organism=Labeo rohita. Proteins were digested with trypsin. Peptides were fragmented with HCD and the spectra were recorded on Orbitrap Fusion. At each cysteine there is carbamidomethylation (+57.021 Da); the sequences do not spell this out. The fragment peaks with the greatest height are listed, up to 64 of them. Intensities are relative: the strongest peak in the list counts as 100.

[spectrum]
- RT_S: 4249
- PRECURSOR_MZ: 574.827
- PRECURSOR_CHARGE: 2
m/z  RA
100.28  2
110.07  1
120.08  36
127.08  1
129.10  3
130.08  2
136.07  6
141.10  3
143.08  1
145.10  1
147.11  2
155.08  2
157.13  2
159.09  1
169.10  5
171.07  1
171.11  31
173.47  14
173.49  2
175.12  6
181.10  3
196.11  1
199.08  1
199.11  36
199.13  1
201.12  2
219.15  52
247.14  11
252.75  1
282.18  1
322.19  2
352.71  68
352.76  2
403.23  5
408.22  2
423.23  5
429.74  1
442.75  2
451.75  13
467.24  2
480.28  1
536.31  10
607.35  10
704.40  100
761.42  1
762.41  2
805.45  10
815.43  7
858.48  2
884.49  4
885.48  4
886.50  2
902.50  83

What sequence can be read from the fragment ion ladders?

The precursor m/z of 574.827 at charge 2+ translates to a neutral mass of 1147.639 Da.

Start at 19.018 (water plus a proton) and follow the y series from the C-terminus:
y1 175.12: +156.10 = R
y2 322.19: +147.07 = F
y3 423.23: +101.04 = T
y4 536.31: +113.08 = L/I
y5 607.35: +71.04 = A
y6 704.40: +97.05 = P
y7 805.45: +101.05 = T
y8 902.50: +97.05 = P
Last y ion to whole peptide (MH+): 246.15 = perhaps F + V (order unknown)

Result: {246.15}PTPALTFR, incomplete where a mass is shown. L is written for L/I.

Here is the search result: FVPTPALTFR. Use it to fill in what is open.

246.15 Da is FV, whose residues add up to 246.137.
Calculated mass 1147.639 Da; observed 1147.639 Da.

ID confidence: 0.99
Identified fragments: {"F immonium": 120.08, "internal-PA-CO": 141.10, "internal-PA": 169.10, "internal-PT-CO": 171.11, "y1+": 175.12, "internal-PT-H2O": 181.10, "internal-PT": 199.11, "a2+": 219.15, "b2+": 247.14, "internal-PAL": 282.18, "y2+": 322.19, "y6++": 352.71, "y7++": 403.23, "y3+": 423.23, "y8-H2O++": 442.75, "y8++": 451.75, "internal-PTPAL": 480.28, "y4+": 536.31, "y5+": 607.35, "y6+": 704.40, "y7+": 805.45, "y8-H2O+": 884.49, "y8-NH3+": 885.48, "y8+": 902.50}